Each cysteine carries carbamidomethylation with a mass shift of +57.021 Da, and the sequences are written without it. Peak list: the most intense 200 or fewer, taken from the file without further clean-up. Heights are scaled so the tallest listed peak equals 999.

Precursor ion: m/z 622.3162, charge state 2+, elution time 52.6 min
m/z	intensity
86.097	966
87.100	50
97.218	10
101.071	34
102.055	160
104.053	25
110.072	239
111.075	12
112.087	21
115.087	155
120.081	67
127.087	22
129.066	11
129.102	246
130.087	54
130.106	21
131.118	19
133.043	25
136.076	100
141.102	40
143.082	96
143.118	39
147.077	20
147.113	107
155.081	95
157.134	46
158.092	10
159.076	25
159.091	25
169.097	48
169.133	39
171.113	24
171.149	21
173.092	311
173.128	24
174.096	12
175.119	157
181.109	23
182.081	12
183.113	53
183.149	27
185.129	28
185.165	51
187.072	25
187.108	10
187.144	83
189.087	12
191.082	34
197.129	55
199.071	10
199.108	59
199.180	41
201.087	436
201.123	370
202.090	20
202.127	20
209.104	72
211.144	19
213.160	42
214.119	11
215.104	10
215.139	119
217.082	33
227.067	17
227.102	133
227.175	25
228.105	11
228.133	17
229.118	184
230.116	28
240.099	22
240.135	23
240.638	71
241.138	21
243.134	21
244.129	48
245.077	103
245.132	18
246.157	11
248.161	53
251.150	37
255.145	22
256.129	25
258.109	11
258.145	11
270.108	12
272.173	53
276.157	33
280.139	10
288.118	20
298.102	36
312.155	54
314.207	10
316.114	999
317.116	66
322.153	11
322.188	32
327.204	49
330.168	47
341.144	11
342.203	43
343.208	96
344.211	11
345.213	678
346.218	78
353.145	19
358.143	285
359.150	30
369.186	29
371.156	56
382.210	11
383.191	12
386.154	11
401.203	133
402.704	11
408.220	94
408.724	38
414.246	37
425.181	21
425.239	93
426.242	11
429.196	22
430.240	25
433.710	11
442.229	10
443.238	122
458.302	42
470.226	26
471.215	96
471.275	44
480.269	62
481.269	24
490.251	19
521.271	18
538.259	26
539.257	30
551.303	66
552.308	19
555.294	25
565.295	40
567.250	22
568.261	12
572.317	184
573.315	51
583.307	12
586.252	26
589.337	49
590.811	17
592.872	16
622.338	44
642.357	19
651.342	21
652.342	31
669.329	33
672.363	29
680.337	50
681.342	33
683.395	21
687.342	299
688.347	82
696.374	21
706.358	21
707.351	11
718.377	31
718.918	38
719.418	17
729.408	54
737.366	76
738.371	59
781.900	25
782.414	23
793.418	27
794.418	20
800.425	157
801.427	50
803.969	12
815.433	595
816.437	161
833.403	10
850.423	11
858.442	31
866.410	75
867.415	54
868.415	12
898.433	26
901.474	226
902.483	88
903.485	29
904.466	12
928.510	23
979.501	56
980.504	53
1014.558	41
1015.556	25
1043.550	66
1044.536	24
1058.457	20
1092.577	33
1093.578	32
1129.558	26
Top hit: AEDIPEMIPTK
Probability: 99%
Not ruled out: n/a
Formula: C54H90N12O19S; Mass error: +1.0 ppm; Share of listed intensity explained: 54%; Bonds covered: 9 of 10; Protein match: Lipoxygenase family protein (MXAN_1744, Q1DBH9); Residues: 583-593; Organism: Myxococcus xanthus; Observed mass: 1242.618 Da; Order not fixed by the main ion series: A1-E2
Ions assigned: 86.097 immonium L/I; 87.100 immonium L/I 13C; 102.055 immonium E; 104.053 immonium M; 129.102 y1-H2O; 130.087 y1-NH3; 130.106 y1-H2O 13C; 147.113 y1; 171.113 int PT-CO; 173.092 a2; 174.096 a2 13C; 183.149 int IP-CO; 199.108 int PT; 201.087 b2; 201.123 int DI-CO; 202.090 b2 13C; 202.127 int DI-CO 13C; 211.144 int IP; 217.082 int ED-CO; 227.067 int ED-H2O; 227.102 int PE; 228.105 int PE 13C; 229.118 int DI; 245.077 int ED; 245.132 int MI; 248.161 y2; 288.118 a3; 298.102 b3-H2O; 316.114 b3; 317.116 b3 13C; 327.204 y3-H2O; 345.213 y3; 346.218 y3 13C; 358.143 int PEM; 401.203 a4; 408.220 y7 2+; 408.724 y7 2+ 13C; 429.196 b4; 458.302 y4; 572.317 y5-NH3; 573.315 y5-NH3 13C; 589.337 y5; 669.329 int PEMIPT; 718.377 y6; 815.433 y7; 816.437 y7 13C; 928.510 y8; 1043.550 y9

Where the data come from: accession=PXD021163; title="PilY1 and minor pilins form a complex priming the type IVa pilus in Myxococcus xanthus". The sample analysed here came from Myxococcus xanthus DK 1622. Experimental condition: strain: DK1622 derivative. The peptides come from proteins digested with trypsin. MS used: Q Exactive.